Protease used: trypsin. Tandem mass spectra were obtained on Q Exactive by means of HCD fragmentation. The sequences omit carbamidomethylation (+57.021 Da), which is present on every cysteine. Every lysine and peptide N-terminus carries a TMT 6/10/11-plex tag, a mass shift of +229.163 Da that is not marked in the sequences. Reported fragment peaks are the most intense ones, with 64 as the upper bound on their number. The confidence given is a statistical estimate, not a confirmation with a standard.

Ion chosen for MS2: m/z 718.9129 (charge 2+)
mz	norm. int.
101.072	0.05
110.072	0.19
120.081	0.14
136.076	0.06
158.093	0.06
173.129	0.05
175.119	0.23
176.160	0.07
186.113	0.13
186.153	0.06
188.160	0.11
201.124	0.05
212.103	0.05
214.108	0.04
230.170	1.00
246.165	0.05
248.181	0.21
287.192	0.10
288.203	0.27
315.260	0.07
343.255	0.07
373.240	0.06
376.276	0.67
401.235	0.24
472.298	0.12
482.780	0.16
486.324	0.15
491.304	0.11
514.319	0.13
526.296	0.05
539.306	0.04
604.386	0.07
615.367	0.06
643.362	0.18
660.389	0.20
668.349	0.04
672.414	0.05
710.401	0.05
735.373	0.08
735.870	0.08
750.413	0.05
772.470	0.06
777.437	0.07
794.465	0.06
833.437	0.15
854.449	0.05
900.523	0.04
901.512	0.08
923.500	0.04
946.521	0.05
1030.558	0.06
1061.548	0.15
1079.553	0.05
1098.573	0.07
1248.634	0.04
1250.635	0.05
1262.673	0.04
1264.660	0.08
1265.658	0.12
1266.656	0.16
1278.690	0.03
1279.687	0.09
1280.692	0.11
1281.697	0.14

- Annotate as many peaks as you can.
  y1 +K = 376.276, y2 +D = 491.304, y3 +L = 604.386, y4 +W[Trp->Kynurenin] = 794.465, y5 +E = 923.500, b1 +G = 287.192, b2 +N = 401.235, b3 +L = 514.319, b4 +E = 643.362, b5 +W[Trp->Kynurenin] = 833.437, b6 +L = 946.521, b7 +D = 1061.548, y4-NH3 = 777.437, a2 = 373.240, a3 = 486.324, a4 = 615.367, precursor-NH3++ = 710.401, whole tag = 230.170

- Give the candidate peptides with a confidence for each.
  1. GNLEW[Trp->Kynurenin]LDK - highly likely